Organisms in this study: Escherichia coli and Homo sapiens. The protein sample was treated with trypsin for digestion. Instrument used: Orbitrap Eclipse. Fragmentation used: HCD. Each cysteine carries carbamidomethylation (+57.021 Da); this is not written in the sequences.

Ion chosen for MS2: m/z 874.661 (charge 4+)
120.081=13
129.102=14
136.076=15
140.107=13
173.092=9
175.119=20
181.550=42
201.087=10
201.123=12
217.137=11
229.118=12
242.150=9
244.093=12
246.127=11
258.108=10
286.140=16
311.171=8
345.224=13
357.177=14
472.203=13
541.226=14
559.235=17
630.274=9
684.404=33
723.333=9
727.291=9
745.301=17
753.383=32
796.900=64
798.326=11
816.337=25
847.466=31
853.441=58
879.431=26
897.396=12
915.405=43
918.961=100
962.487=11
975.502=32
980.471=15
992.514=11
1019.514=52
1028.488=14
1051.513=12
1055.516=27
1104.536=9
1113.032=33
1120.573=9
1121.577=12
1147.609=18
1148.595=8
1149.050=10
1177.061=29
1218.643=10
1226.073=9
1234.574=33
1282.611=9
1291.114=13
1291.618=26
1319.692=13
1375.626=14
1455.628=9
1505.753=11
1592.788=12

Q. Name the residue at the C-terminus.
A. Arginine (R).

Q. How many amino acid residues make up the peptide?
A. 34 residues.

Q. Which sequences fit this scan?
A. {"AEGSDVAN[+0.9840]AVLDGADCIMLSGETAKGDYPLEAVR": "very strong"}

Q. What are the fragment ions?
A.
175.119	y_1
345.224	y_3
684.404	y_6
847.466	y_7
962.487	y_8
1019.514	y_9
1147.609	y_10
1218.643	y_11
1319.692	y_12
1505.753	y_14
753.383	y_14²⁺
1592.788	y_15
796.900	y_15²⁺
853.441	y_16²⁺
918.961	y_17²⁺
975.502	y_18²⁺
1055.516	y_19²⁺
1113.032	y_20²⁺
1177.061	y_22²⁺
1234.574	y_23²⁺
1291.114	y_24²⁺
201.087	b_2
258.108	b_3
559.235	b_6
630.274	b_7
745.301	b_8
816.337	b_9
915.405	b_10
1028.488	b_11
1282.611	y_24-NH3²⁺
541.226	b_6-H2O
727.291	b_8-H2O
798.326	b_9-H2O
897.396	b_10-H2O
173.092	a_2
201.123	internal LS
229.118	internal LD
244.093	internal DGA
286.140	internal DVA
357.177	internal VAN[+0.9840]A
136.076	immonium Y
1291.618	y_24²⁺ M+1

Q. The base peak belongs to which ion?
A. m/z 918.961 is identified as y_17²⁺, representing the last 17 residues (MLSGETAKGDYPLEAVR), charge 2+.